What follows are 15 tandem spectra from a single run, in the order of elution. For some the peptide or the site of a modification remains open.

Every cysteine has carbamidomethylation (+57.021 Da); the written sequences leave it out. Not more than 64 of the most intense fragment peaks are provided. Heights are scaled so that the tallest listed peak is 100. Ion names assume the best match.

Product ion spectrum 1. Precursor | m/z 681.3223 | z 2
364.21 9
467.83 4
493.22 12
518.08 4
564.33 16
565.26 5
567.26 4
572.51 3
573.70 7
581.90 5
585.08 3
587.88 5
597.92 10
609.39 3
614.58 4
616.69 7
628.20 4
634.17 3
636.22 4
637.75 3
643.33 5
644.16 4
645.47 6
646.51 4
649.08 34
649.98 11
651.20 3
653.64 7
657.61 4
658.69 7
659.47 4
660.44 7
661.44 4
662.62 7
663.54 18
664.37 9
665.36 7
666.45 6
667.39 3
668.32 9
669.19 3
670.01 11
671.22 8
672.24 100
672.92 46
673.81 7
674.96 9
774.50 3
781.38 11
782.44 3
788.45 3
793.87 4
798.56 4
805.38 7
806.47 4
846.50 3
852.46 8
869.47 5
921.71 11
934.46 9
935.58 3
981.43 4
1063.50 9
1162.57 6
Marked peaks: y(3) +CGK = 364.21; y(4) +E = 493.22; y(5) +A = 564.33; y(7) +QL = 805.38; y(8) +E = 934.46; y(9) +E = 1063.50; y(10) +V = 1162.57; b(7) = 798.56; b(8) +A = 869.47; y(7)-NH3 = 788.45; b(6)-NH3 = 668.32; b(7)-NH3 = 781.38; b(8)-NH3 = 852.46; b(9)-NH3 = 981.43; precursor-H2O^2 = 672.24; y(5)+i = 565.26; b(6)-NH3+i = 669.19; b(7)-NH3+i = 782.44; y(7)+i = 806.47; y(8)+i = 935.58
Best match: QAVEEQLAECGK [99%]

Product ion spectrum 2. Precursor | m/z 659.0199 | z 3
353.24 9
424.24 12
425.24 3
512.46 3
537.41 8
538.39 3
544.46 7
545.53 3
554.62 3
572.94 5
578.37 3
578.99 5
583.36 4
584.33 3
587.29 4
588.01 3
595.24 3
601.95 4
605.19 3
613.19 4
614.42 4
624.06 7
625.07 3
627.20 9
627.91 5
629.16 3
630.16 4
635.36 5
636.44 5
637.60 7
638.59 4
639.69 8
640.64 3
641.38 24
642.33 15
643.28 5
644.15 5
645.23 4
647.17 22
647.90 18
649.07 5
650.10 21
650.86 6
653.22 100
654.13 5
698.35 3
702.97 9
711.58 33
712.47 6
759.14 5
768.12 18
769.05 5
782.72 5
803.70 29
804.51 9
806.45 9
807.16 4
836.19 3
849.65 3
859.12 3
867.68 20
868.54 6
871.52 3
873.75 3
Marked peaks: y(6) = 635.36; y(13)^2 = 647.17; y(14)^2 +Q = 711.58; y(15)^2 +L = 768.12; y(16)^2 +A = 803.70; y(17)^2 +Q = 867.68; b(3)-NH3 = 353.24; b(5)-NH3 = 537.41; b(4)-NH3 or y(8)^2 = 424.24; precursor-H2O^3 = 653.22; b(5)-NH3+i = 538.39
Best match: QLQALQQSGSSVLSADKSK [99%]

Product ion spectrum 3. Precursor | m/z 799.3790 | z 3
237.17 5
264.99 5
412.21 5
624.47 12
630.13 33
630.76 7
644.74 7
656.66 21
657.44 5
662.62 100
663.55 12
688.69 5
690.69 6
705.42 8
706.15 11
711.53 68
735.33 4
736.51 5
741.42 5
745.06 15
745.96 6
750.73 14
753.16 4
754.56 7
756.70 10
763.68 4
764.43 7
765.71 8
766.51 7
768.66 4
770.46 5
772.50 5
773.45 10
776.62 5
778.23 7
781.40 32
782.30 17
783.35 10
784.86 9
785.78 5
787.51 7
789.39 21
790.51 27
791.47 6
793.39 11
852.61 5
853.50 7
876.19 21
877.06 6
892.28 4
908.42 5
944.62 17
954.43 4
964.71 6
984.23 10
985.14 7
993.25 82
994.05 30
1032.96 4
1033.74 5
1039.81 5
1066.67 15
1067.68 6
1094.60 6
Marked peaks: y(11) = 1094.60; y(23)^3 = 765.71; precursor-H2O^3 = 793.39
Best match: TSPGCHCPPGPPGPTGRPGLPGDK [65%]

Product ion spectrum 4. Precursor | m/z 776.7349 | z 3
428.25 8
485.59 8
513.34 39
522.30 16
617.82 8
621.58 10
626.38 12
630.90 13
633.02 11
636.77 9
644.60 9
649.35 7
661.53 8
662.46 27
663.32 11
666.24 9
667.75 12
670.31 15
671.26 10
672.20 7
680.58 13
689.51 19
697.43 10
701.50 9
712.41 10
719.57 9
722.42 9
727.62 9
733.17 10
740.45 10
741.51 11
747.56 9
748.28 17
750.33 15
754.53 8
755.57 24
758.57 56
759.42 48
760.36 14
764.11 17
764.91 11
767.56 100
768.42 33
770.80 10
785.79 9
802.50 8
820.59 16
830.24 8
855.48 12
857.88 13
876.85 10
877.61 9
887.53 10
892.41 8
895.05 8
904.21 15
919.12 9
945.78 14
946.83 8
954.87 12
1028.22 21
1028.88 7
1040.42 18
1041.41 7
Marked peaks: y(4) = 522.30; y(5) +V = 621.58; y(6) +H = 758.57; y(7) +P = 855.48; y(13)^2 = 764.11; y(14)^2 +L = 820.59; y(16)^2 +HL = 945.78; b(5) = 689.51; b(6) +L = 802.50; b(11)^2 = 680.58; b(15)^2 = 904.21; y(6)-NH3 = 741.51; b(15)-H2O^2 = 895.05; a(5) = 661.53
Best match: YFQHLLGKQEDNPHVALYR [99%]

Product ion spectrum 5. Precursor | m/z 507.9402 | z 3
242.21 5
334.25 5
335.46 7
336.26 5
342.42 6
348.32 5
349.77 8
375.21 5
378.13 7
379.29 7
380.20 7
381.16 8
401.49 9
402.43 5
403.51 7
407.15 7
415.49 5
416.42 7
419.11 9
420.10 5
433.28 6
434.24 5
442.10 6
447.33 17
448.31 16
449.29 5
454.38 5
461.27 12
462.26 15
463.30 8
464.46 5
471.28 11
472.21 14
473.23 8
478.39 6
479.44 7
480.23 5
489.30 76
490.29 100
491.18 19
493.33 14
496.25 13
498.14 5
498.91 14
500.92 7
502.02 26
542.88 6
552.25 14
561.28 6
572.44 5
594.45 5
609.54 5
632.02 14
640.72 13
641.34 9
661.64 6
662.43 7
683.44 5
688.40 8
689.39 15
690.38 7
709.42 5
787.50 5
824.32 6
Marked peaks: y(3) +FGR = 379.29; y(4) +N = 493.33; y(6) +DT = 709.42; y(7) +D = 824.32; y(9)^2 +FI = 542.88; y(11)^2 +PV = 640.72; b(2) +IK = 242.21; b(6)^2 = 349.77; y(11)-H2O^2 = 632.02; precursor-H2O^3 = 502.02
Best match: IKPVFIDDTNFGR [90%]

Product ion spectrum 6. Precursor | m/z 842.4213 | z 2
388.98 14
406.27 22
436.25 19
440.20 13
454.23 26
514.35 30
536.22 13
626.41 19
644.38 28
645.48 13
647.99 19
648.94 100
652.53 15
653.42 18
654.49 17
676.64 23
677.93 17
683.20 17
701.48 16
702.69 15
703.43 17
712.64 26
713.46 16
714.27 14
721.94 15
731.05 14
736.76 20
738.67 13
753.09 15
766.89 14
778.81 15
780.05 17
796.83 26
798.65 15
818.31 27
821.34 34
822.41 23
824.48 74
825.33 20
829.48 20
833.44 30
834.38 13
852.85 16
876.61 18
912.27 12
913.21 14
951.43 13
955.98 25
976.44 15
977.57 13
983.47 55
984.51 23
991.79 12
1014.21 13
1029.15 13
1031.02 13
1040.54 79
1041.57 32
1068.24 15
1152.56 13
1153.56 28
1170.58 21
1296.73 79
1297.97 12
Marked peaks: y(4) = 514.35; y(7) +DEA = 829.48; y(9) +PG = 983.47; y(10) +G = 1040.54; y(11) +L = 1153.56; b(6) = 644.38; b(7) +G = 701.48; b(12) = 1170.58; b(6)-H2O = 626.41; b(12)-H2O = 1152.56; precursor-H2O^2 = 833.44; b(6)+i = 645.48; y(9)+i = 984.51; y(10)+i = 1041.57
Best match: ASLCVLGPGDEAPLER [99%]

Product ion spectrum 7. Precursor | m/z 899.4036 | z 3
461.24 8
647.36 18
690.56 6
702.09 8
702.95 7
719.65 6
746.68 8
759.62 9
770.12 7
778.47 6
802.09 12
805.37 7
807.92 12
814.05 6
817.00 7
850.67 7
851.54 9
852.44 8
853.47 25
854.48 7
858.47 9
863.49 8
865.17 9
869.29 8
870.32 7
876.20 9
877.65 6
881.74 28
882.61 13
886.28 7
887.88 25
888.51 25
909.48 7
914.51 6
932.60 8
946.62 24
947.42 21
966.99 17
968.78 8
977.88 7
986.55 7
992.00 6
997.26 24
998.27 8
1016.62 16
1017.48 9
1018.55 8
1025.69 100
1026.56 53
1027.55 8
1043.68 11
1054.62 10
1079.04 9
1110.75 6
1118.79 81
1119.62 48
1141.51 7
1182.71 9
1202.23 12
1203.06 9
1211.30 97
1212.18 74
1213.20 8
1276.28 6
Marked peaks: y(8) = 914.51; y(10) +NI = 1141.51; y(12)^2 +NF = 702.09; y(13)^2 +D = 759.62; y(14)^2 +D = 817.00; y(16)^2 +VC = 946.62; y(17)^2 +T = 997.26; y(18)^2 +G = 1025.69; y(19)^2 +W = 1118.79; y(20)^2 +Q = 1182.71; y(21)^2 +G = 1211.30; b(4) = 461.24; b(5) +W = 647.36; b(7) +GT = 805.37; b(13)^2 = 778.47; y(18)-H2O^2 = 1016.62; y(21)-H2O^2 = 1202.23; y(21)^3 or y(14)-H2O^2 = 807.92
Best match: FQGQWGTVCDDNFNINHASVVCK [99%]

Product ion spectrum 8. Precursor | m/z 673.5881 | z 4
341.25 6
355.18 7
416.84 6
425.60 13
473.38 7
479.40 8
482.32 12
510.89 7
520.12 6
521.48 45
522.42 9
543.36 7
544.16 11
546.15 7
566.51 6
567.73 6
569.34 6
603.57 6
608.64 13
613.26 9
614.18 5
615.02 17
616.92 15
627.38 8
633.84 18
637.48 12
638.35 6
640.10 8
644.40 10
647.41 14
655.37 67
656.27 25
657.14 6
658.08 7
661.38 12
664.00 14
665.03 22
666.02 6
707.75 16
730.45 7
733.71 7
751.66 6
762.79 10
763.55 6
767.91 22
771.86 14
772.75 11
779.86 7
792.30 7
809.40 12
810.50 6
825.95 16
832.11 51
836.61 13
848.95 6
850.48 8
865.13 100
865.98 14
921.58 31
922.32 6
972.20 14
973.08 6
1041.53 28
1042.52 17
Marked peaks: y(6) = 661.38; y(10)^2 = 569.34; y(11)^2 +E = 633.84; y(12)^2 +F = 707.75; y(13)^2 +E = 771.86; y(14)^2 +E = 836.61; y(15)^2 +G = 865.13; y(16)^2 +L = 921.58; y(17)^2 +T = 972.20; y(21)^3 = 832.11; b(4) = 473.38; b(7) +EFT = 850.48; b(8)^2 +L = 482.32; b(9)^2 +G = 510.89; b(11)^2 +EE = 640.10; y(5)-NH3 = 543.36; y(6)-NH3 = 644.40
Best match: VVHHEFTLGEEFELESFTGEKVK [99%]

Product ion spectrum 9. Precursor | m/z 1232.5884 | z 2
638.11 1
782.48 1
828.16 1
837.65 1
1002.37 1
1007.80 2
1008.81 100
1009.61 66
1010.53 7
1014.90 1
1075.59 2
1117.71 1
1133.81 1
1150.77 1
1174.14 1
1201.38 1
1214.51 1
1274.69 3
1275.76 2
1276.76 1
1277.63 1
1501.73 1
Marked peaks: none
Best match: VVHHEFTLGEEFELESFTGEK [60%]

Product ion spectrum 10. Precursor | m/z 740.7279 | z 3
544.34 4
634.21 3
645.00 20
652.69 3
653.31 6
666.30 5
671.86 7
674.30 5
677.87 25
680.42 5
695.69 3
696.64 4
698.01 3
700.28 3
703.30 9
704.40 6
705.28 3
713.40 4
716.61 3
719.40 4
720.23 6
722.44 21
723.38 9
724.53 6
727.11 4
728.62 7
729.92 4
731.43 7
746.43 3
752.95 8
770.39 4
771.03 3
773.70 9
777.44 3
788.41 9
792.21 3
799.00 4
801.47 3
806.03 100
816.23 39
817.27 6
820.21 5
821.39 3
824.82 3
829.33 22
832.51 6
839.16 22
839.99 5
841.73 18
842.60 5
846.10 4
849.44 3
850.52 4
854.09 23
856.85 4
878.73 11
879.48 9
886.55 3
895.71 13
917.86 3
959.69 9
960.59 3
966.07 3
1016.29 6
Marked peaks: y(14)^2 = 752.95; y(15)^2 +A = 788.41; y(16)^2 +T = 839.16; y(17)^2 +L = 895.71; y(18)^2 +Q = 959.69; y(19)^3 +I = 677.87; b(4) = 544.34
Best match: [+42.0106]-M[+15.9949]IQLTATPASALVDEPVHIR [90%]

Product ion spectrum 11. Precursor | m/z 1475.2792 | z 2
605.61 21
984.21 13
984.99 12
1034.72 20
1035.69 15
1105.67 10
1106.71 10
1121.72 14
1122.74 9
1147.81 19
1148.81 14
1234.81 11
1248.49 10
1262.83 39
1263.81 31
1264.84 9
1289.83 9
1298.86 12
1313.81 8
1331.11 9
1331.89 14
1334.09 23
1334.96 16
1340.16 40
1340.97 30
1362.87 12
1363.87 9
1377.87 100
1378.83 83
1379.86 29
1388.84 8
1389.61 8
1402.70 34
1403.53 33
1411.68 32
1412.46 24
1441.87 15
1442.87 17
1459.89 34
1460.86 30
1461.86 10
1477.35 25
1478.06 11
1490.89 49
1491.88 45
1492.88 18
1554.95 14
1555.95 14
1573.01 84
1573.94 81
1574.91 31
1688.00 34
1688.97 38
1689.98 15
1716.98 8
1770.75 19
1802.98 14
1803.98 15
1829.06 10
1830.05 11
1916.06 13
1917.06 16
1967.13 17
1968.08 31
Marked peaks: y(5) = 605.61; y(10) = 1121.72; y(11) +L = 1234.81; y(13) +GA = 1362.87; y(14) +P = 1459.89; y(15) +L = 1573.01; y(16) +D = 1688.00; y(17) +D = 1802.98; y(26)^2 = 1340.16; b(12) = 1147.81; b(13) +D = 1262.83; b(14) +D = 1377.87; b(15) +L = 1490.89; b(19) = 1829.06; y(14)-H2O = 1441.87; y(14)-NH3 = 1442.87; y(15)-H2O = 1554.95; y(9) or b(11) = 1034.72; y(18) or b(20) = 1916.06; y(10)+i = 1122.74; b(12)+i = 1148.81; b(13)+i = 1263.81; y(13)+i = 1363.87; b(14)+i = 1378.83; y(14)+i = 1460.86; b(15)+i = 1491.88; y(15)+i = 1573.94; y(16)+i = 1688.97; y(17)+i = 1803.98; b(19)+i = 1830.05
Best match: VGDALTLAVGHLDDLPGALSNLSDLHAHK [90%]

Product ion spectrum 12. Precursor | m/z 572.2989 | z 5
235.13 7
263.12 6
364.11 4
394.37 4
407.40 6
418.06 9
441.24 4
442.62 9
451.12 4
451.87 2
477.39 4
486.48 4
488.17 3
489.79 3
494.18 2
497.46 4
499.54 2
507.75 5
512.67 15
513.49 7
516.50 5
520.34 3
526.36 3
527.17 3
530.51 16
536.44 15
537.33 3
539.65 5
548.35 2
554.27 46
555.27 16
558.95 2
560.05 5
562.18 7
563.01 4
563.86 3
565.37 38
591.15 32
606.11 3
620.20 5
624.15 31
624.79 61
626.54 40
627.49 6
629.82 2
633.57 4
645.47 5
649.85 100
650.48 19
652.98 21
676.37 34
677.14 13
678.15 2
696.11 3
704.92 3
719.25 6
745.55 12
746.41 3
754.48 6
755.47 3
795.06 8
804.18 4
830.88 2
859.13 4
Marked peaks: y(9)^2 = 512.67; y(11)^2 +GV = 591.15; y(12)^2 +A = 626.54; y(17)^3 = 624.15; y(18)^3 +S = 652.98; b(2) +DF = 263.12; b(3) +T = 364.11; b(13)-H2O^2 = 745.55; a(2) = 235.13; y(13)^2 or y(19)^3 = 676.37
Best match: DFTPELQASYQKVVAGVANALAHKYH [99%]

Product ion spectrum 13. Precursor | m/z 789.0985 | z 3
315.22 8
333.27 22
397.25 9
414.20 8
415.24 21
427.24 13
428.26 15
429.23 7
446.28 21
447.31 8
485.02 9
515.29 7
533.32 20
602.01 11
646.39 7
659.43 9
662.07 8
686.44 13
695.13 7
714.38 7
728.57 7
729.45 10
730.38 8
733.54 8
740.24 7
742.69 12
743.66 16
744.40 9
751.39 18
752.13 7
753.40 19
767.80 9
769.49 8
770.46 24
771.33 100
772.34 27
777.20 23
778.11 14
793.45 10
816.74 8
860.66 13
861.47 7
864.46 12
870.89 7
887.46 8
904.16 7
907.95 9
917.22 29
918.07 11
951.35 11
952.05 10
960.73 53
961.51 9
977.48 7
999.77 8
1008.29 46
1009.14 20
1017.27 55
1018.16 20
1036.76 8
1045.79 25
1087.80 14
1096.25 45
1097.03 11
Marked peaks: y(3) +GTR = 333.27; y(4) +L = 446.28; y(5) +S = 533.32; y(6) +L = 646.39; y(7) +M[+15.9949] = 793.45; y(7)^2 = 397.25; y(8) +A = 864.46; y(9) +L = 977.48; b(12)^2 = 659.43; b(13)^2 +A = 695.13; b(14)^2 +L = 751.39; b(16)^2 +AM[+15.9949] = 860.66; b(17)^2 +L = 917.22; b(18)^2 +S = 960.73; b(19)^2 +L = 1017.27; b(20)^2 +G = 1045.79; b(21)^2 +T = 1096.25; y(3)-H2O = 315.22; y(4)-H2O = 428.26; y(5)-H2O = 515.29; b(19)-H2O^2 = 1008.29; b(20)-H2O^2 = 1036.76; y(4)+i = 447.31
Best match: KNLIFSPESISTALAM[+15.9949]LSLGTR [90%]

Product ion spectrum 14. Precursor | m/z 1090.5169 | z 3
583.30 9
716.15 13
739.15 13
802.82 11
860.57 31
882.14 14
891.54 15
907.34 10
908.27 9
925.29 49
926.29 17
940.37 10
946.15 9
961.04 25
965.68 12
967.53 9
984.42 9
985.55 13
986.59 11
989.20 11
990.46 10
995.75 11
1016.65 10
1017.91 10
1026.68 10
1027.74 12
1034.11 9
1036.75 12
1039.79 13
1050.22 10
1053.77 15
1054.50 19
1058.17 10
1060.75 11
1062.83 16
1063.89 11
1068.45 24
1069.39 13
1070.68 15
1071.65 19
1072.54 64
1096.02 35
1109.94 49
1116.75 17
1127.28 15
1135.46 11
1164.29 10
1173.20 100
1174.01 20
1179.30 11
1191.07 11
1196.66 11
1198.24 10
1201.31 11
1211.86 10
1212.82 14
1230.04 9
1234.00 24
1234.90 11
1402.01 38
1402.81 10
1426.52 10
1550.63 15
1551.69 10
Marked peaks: y(7) = 891.54; y(8) +V = 990.46; y(14)^2 = 860.57; y(17)^2 +GTV = 989.20; y(19)^2 +SA = 1068.45; y(21)^2 +PL = 1173.20; b(6) = 739.15; b(8) +SV = 925.29; b(10) +PL = 1135.46; b(15) = 1550.63; b(18)^2 +DQP = 946.15; b(8)-H2O = 907.34; b(26)-H2O^2 = 1402.01; b(8)+i = 926.29; b(15)+i = 1551.69
Best match: M[+15.9949]YPTDDSVPLSAGTVDQPLFEVIQEAM[+15.9949]QR [90%]

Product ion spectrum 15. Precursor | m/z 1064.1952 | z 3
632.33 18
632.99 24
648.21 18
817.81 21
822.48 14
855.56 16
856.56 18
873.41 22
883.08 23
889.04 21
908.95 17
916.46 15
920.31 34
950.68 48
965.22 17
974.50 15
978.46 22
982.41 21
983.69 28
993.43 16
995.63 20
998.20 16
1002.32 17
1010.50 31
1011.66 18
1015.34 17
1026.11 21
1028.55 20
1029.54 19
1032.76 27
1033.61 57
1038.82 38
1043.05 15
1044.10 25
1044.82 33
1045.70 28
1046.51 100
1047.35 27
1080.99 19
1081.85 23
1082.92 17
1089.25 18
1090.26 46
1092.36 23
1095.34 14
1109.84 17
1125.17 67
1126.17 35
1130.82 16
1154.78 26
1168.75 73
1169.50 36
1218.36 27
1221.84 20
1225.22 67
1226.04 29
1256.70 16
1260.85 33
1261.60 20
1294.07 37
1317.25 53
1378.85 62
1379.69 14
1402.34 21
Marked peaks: y(14)^2 = 873.41; y(15)^2 +A = 908.95; y(16)^2 +F = 982.41; y(19)^2 +ALT = 1125.17; y(20)^2 +S = 1168.75; y(21)^2 +L = 1225.22; y(22)^2 +A = 1260.85; y(23)^2 +L = 1317.25; y(25)^2 +GL = 1402.34; b(9) = 855.56; b(11)-H2O = 995.63
Best match: ASQTGLLALSALTFAGLCYFNYHDVGICK [90%]

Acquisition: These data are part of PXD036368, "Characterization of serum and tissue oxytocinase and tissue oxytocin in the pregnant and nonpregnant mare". Biological source: Equus caballus. The peptides come from proteins digested with trypsin. These spectra were measured on Orbitrap Fusion. MS2 resolution: low (0.5 m/z tolerance).